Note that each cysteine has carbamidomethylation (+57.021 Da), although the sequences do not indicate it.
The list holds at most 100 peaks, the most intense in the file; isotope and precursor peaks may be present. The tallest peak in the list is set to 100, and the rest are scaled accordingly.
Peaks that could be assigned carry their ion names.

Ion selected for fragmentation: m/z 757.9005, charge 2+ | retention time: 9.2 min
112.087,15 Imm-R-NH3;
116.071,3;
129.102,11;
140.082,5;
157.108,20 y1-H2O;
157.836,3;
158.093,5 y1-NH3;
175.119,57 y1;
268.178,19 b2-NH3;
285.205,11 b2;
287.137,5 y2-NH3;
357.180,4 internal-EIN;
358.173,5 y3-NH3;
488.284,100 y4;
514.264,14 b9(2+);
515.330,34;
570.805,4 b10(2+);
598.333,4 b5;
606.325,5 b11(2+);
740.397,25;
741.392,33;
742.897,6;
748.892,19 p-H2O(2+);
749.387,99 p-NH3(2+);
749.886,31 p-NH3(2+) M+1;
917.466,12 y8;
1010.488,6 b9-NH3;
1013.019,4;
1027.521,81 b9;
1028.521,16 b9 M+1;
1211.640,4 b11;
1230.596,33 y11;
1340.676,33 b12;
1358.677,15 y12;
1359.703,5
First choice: RKPSEINSDIAER - high, 99%
Calculated mass: 1513.7849 Da; Mass error: +1.0 ppm; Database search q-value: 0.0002; Precursor neutral mass: 1513.786 Da; Order not shown by the fragments: P3-E5, I6-D9

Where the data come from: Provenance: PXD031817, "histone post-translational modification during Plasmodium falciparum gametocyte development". Origin (species): Plasmodium falciparum 3D7. Sample details: strain: 3D7; material: gametocytes; extract: acid-extracted histones, in-gel digest. The sample was digested using trypsin. MS/MS acquired on Q Exactive Plus.